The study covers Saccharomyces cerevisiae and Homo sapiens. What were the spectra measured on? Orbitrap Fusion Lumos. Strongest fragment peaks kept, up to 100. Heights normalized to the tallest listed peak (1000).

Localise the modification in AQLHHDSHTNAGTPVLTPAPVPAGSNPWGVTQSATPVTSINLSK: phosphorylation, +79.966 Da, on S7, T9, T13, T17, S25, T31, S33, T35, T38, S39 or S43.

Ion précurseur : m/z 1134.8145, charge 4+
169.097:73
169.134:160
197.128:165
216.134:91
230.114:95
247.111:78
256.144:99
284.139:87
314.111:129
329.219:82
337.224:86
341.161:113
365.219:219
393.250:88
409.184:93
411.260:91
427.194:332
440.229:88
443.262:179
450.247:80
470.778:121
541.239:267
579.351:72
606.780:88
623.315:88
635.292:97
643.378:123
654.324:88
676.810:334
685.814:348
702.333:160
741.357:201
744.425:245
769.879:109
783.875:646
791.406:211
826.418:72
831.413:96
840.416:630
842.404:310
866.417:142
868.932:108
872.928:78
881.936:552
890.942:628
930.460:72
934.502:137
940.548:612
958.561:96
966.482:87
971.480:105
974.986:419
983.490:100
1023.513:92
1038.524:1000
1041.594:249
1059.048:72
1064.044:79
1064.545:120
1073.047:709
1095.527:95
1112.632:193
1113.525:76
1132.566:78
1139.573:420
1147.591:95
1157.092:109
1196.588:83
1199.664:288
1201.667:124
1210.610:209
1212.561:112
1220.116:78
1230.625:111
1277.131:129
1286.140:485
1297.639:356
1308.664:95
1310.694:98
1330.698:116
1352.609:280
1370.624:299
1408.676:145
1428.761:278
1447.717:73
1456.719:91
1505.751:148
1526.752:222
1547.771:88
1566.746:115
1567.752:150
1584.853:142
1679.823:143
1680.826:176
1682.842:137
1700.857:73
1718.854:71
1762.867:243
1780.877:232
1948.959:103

With the modification at S43, the peptide reads AQLHHDSHTNAGTPVLTPAPVPAGSNPWGVTQSATPVTSINLS[+79.9663]K. It is S43, and not S39, that fits y2 at 314.111, y3 at 427.194 and y4 at 541.239. Compatible with y3 at 427.194, y4 at 541.239 and y6 at 741.357: S43. Not compatible: T38. Evidence: y3 at 427.194, y7 at 842.404 and y9 at 1038.524. Fits S43. Does not fit T35.

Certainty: near certain
Fragment ions: {"314.111": "y2", "427.194": "y3", "541.239": "y4", "654.324": "y5", "741.357": "y6", "842.404": "y7", "1038.524": "y9", "1139.573": "y10", "1210.610": "y11", "1297.639": "y12", "1526.752": "y14", "1682.842": "y16", "983.490": "y18^2", "1196.588": "y23^2", "450.247": "b4", "702.333": "b6", "1212.561": "b11", "606.780": "b11^2", "635.292": "b12^2", "1370.624": "b13", "685.814": "b13^2", "1566.746": "b15", "783.875": "b15^2", "1679.823": "b16", "840.416": "b16^2", "1780.877": "b17", "890.942": "b17^2", "1948.959": "b19", "974.986": "b19^2", "1023.513": "b20^2", "1073.047": "b21^2", "1157.092": "b23^2", "1286.140": "b26^2", "1505.751": "b30^2", "216.134": "y2-H3PO4", "329.219": "y3-H3PO4", "409.184": "y3-H2O", "443.262": "y4-H3PO4", "643.378": "y6-H3PO4", "744.425": "y7-H3PO4", "940.548": "y9-H3PO4", "470.778": "y9-H3PO4^2", "1041.594": "y10-H3PO4", "1112.632": "y11-H3PO4", "1199.664": "y12-H3PO4", "1428.761": "y14-H3PO4", "1584.853": "y16-H3PO4", "934.502": "y18-H3PO4^2", "1147.591": "y23-H3PO4^2", "1352.609": "b13-H2O", "676.810": "b13-H2O^2", "831.413": "b16-H2O^2", "1762.867": "b17-H2O", "881.936": "b17-H2O^2", "930.460": "b18-H2O^2", "966.482": "b19-NH3^2", "1064.044": "b21-H2O^2", "1220.116": "b25-H2O^2", "1277.131": "b26-H2O^2", "1447.717": "b29-NH3^2", "1547.771": "b31-NH3^2", "169.097": "PA internal", "169.134": "PV-CO internal", "197.128": "PV internal", "230.114": "TQ internal", "256.144": "PW-CO internal", "284.139": "PW internal", "341.161": "PWG internal", "365.219": "PAPV internal", "411.260": "TPVL internal", "440.229": "PWGV internal", "579.351": "PVLTPA internal", "1064.545": "b21-H2O^2 M+1", "1567.752": "b15 M+1", "1680.826": "b16 M+1"}